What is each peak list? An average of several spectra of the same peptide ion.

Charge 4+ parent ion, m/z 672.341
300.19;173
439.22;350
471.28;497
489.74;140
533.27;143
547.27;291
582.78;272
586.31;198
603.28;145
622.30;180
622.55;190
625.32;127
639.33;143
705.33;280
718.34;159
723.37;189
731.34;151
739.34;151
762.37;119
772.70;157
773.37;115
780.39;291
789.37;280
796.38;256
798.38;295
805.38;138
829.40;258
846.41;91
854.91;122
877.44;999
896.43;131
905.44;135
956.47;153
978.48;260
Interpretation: SLVAYHEVGHAIC[Carbamidomethyl]GTLTPGHDPVQK (firm, 99%)
Bond coverage: 16 of 24
Stretches of unproven order: S1-L2, H6-G9, G14-T15, P22-K25
Peaks accounted for: 300.19 b3; 439.22 y8 2+; 471.28 y4; 489.74 y9 2+; 547.27 b10 2+; 582.78 b11 2+; 586.31 y5; 603.28 int. PGHDPV; 622.30 y23 4+; 622.55 y23 4+ isotope; 625.32 y12 2+; 639.33 b12 2+; 705.33 y13 2+; 718.34 y20 3+; 723.37 y6; 739.34 b21 3+; 762.37 y7-H2O; 772.70 y21 3+; 780.39 y7; 789.37 b15-H2O 2+; 796.38 y22 3+; 798.38 b15 2+; 829.40 y23 3+; 854.91 b16 2+; 877.44 y8; 896.43 b17-H2O 2+; 905.44 b17 2+; 956.47 b9; 978.48 y9

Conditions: Organism of origin: Zea mays. Fragmented using CID.